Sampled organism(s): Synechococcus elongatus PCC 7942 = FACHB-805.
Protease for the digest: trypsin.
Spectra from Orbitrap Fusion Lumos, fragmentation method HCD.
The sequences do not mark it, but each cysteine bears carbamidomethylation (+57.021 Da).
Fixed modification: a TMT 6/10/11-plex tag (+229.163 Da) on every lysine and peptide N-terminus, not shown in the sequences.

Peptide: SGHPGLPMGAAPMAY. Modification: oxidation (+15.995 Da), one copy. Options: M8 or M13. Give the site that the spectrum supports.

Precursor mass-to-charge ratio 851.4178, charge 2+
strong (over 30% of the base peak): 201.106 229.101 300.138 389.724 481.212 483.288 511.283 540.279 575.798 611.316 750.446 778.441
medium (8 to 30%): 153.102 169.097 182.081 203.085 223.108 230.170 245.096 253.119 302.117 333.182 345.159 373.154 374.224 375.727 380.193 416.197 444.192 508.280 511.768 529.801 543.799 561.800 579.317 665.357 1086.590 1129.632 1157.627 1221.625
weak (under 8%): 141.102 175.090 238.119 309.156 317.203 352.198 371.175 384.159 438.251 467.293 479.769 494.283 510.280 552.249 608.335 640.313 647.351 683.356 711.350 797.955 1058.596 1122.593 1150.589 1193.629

The signal assigned to b(9)++ at 540.279, b(10)++ at 575.798 and b(11)++ at 611.316 is compatible with M8 and not with M13. Assigned site M8: SGHPGLPM[Oxidation]GAAPMAY.

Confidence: 98%
Annotated peaks:
| m/z | ion |
|---|---|
| 141.102 | int AP-CO |
| 169.097 | int AP |
| 175.090 | int MA-CO |
| 182.081 | y(1)+ |
| 201.106 | int PM-CO |
| 203.085 | int MA |
| 229.101 | int PM |
| 230.170 | intact tag |
| 245.096 | int PM[Oxidation] |
| 253.119 | y(2)+ |
| 300.138 | int APM |
| 302.117 | int PM[Oxidation]G |
| 317.203 | b(1)+ |
| 371.175 | int AAPM |
| 373.154 | int PM[Oxidation]GA |
| 374.224 | b(2)+ |
| 384.159 | y(3)+ |
| 438.251 | b(7)++ |
| 444.192 | int PM[Oxidation]GAA |
| 481.212 | y(4)+ |
| 483.288 | a(3)+ |
| 511.283 | b(3)+ |
| 511.768 | b(8)++ |
| 540.279 | b(9)++ |
| 552.249 | y(5)+ |
| 575.798 | b(10)++ |
| 608.335 | b(4)+ |
| 611.316 | b(11)++ |
| 647.351 | b(5)-H2O+ |
| 665.357 | b(5)+ |
| 750.446 | a(6)+ |
| 778.441 | b(6)+ |
| 1086.590 | b(10)-CH4SO+ |
| 1122.593 | a(10)+ |
| 1150.589 | b(10)+ |
| 1157.627 | b(11)-CH4SO+ |
| 1193.629 | a(11)+ |
| 1221.625 | b(11)+ |